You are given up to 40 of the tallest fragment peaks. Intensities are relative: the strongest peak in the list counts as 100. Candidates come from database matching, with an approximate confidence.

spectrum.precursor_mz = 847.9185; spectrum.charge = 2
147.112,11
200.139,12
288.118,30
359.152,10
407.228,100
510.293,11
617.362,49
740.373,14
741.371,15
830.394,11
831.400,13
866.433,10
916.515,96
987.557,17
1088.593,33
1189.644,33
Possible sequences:
* ATDAM(+15.99)TTAPTTPIPYK - 0.99
Modifications: oxidation on M5
Elemental formula: C74H119N17O26S
Share of listed intensity explained: 84%
Cleavages seen: 9 of 15
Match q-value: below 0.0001
Protein match: Protein virilizer (VIR1, P53185)
Protein positions: 827-842
Observed mass: 1693.822 Da
Residues the ladder does not order: A1-D3, P9-T11, P12-I13, P14-Y15
Interpreted peaks:
147.112,11 y1
200.139,12 none
288.118,30 b3
359.152,10 b4
407.228,100 y3
510.293,11 int PTTPI
617.362,49 y5
740.373,14 none
741.371,15 none
830.394,11 none
831.400,13 none
866.433,10 none
916.515,96 y8
987.557,17 y9
1088.593,33 y10
1189.644,33 y11

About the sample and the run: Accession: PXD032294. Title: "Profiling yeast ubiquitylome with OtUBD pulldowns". Material from Saccharomyces cerevisiae was analysed. Conditions of this sample: material: whole cell lysate, affinity pulldown eluate; medium: YPD; time: mid-exponential phase. Digestion protease: trypsin. MS used: Q Exactive.